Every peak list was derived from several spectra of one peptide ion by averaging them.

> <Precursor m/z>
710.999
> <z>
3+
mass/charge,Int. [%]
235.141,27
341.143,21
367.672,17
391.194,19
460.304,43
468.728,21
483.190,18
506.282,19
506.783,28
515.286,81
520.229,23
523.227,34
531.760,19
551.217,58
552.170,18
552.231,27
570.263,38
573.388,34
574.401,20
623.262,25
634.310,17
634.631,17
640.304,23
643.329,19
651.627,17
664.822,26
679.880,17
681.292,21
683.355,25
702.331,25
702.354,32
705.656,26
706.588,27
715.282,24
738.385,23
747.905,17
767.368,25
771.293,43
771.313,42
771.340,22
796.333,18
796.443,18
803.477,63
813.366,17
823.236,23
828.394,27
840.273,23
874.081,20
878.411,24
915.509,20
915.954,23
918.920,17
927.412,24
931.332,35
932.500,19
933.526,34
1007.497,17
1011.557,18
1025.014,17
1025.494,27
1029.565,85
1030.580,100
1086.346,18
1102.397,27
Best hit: YVQC(+57.02)YGC(+57.02)GNPETEILISK (confidence 99%)
PTMs: carbamidomethylation on C4 and carbamidomethylation on C7
Molecular formula: C92H143N23O31S2
Calculated monoisotopic mass: 2129.9762 Da
Order not shown by the fragments: Y1-Q3, Y5-G6, G8-N9, T12-E13, L15-K18
Peak labels: y4 (460.304); y5 (573.388); y7 (803.477); y8 (932.500); y9 (1029.565); y9 2+ (515.286); b3 (391.194); b4 (551.217); b6 (771.313); b7 (931.332); b9 (1102.397); y8-NH3 (915.509); y9-H2O (1011.557); y9-H2O 2+ (506.282); y9-NH3 2+ (506.783); a2 (235.141); a4 (523.227); internal NPE (341.143); internal PETEI (570.263); internal PETEIL (683.355); y5 13C (574.401); y9 13C (1030.580)

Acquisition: The sample derives from Zea mays. Precursors were fragmented using CID.